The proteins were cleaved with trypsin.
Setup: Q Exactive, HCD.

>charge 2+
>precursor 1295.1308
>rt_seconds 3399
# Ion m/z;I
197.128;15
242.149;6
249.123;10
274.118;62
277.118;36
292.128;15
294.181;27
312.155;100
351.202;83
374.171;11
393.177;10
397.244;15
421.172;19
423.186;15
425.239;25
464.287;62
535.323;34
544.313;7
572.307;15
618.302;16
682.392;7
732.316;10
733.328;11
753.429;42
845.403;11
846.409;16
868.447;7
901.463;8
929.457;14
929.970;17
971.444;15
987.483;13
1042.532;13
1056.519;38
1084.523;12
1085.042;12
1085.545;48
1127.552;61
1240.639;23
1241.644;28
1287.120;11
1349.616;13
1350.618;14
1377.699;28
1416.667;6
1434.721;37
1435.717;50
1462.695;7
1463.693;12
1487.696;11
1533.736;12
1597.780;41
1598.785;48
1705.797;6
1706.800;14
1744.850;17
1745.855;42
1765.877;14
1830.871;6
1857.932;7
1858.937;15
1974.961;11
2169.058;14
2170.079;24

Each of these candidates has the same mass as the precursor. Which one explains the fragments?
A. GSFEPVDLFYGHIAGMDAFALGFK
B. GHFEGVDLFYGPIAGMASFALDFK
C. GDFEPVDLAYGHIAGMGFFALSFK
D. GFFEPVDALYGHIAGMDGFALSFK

A (GSFEPVDLFYGHIAGMDAFALGFK).

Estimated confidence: very high, 99%
What each peak is:
* 294.181 = y2
* 351.202 = y3
* 464.287 = y4
* 535.323 = y5
* 682.392 = y6
* 753.429 = y7
* 868.447 = y8
* 1056.519 = y10
* 1127.552 = y11
* 1240.639 = y12
* 1377.699 = y13
* 1434.721 = y14
* 1597.780 = y15
* 1744.850 = y16
* 1857.932 = y17
* 1085.042 = y20++
* 292.128 = b3
* 421.172 = b4
* 732.316 = b7
* 845.403 = b8
* 1349.616 = b12
* 1462.695 = b13
* 1533.736 = b14
* 274.118 = b3-H2O
* 393.177 = a4
* 197.128 = internal PV
* 242.149 = internal IAG
* 249.123 = internal FE-CO
* 277.118 = internal FE
* 312.155 = internal PVD
* 374.171 = internal FEP
* 425.239 = internal PVDL
* 572.307 = internal PVDLF
* 1241.644 = y12 iso1
* 1350.618 = b12 iso1
* 1435.717 = y14 iso1
* 1463.693 = b13 iso1
* 1598.785 = y15 iso1